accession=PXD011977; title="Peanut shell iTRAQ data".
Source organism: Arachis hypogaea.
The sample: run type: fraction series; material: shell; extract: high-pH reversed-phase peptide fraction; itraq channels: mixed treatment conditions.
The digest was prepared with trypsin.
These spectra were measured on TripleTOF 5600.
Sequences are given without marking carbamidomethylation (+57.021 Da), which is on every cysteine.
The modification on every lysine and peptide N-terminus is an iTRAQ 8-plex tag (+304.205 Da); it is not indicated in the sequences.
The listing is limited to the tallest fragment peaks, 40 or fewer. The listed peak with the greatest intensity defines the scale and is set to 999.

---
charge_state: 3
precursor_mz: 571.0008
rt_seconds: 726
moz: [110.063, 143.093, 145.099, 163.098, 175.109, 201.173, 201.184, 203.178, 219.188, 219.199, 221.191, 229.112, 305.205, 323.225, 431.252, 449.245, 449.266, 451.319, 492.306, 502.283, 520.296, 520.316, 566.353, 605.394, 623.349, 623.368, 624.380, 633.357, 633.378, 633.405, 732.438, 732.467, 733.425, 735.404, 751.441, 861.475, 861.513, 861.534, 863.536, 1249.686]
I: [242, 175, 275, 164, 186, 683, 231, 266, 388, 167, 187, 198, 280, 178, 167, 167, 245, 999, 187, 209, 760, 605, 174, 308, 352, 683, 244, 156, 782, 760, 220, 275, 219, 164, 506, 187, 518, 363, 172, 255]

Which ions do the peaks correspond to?
451.319 = y1; 566.353 = y2; 623.368 = y3; 449.266 = b2; 520.296 = b3; 633.378 = b4; 732.467 = b5; 861.513 = b6; 733.425 = y4-H2O; 623.349 = y9-NH3²⁺; 431.252 = b2-H2O; 502.283 = b3-H2O; 492.306 = a3; 605.394 = a4

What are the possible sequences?
1) GSAIVEVQGDK, 99%